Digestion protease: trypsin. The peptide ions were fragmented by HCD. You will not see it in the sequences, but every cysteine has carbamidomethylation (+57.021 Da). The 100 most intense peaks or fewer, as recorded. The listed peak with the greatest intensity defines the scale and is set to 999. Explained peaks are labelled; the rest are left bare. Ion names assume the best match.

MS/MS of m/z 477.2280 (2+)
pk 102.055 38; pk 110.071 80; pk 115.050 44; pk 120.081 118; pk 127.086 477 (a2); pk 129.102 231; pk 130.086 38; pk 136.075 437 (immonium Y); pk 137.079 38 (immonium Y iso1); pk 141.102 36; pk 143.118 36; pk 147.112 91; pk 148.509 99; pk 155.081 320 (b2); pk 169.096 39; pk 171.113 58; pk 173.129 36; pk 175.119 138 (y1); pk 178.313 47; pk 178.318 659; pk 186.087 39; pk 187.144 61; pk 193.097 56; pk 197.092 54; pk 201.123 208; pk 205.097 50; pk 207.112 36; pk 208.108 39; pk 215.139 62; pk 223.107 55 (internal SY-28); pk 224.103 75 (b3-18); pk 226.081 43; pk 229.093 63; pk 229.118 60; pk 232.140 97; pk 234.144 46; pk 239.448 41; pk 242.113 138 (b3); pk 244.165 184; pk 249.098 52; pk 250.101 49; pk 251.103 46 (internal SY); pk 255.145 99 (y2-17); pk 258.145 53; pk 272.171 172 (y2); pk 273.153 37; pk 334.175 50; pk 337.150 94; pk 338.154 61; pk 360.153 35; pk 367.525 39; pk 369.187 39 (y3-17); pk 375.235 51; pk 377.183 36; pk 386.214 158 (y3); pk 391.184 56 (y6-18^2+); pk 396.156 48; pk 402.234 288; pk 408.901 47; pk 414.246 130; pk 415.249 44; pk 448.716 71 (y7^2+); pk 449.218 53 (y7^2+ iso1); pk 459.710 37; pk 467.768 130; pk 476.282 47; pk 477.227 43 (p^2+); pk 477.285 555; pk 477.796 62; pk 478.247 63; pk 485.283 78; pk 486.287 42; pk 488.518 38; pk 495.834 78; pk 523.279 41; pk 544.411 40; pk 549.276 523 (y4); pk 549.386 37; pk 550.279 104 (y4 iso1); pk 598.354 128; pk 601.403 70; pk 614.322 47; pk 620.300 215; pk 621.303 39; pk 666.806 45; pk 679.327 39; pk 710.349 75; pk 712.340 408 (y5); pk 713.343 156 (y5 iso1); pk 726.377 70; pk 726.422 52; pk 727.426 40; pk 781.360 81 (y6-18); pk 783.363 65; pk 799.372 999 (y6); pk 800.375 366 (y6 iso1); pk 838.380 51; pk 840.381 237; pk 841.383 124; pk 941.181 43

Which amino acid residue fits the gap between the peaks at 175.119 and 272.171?
Gap: 97.052 | Match: proline (P) | Residue mass: 97.053

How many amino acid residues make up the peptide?
Residue count: 8.

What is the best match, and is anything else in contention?
1) GPSYYNPR	almost certain, 99%